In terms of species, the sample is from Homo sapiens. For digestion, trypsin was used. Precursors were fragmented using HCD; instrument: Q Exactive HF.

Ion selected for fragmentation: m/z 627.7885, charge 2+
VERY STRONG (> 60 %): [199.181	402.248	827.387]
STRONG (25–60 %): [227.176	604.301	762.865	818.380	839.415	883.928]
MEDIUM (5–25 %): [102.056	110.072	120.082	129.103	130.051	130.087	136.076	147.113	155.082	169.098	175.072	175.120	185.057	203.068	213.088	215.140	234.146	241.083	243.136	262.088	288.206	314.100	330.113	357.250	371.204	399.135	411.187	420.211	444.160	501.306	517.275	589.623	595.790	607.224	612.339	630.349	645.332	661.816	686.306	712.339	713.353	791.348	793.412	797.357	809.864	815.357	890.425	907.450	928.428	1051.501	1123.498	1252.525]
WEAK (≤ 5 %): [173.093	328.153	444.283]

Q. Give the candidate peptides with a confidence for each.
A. EAM[+15.9949]NYEGSPIK, probability 0.99

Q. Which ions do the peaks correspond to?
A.
  147.11 y1
  330.11 b3-H2O
  357.25 y3
  630.35 y6
  102.06 a1
  907.45 y8
  501.31 y5
  129.10 y1-H2O
  793.41 y7
  136.08 immonium Y
  130.09 y1-NH3
  612.34 y6-H2O
  444.16 b4-H2O
  890.43 y8-NH3
  595.79 prec-CH4SO++
  607.22 b5-H2O
  444.28 y4
  173.09 a2

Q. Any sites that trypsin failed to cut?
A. Missed cleavages: none.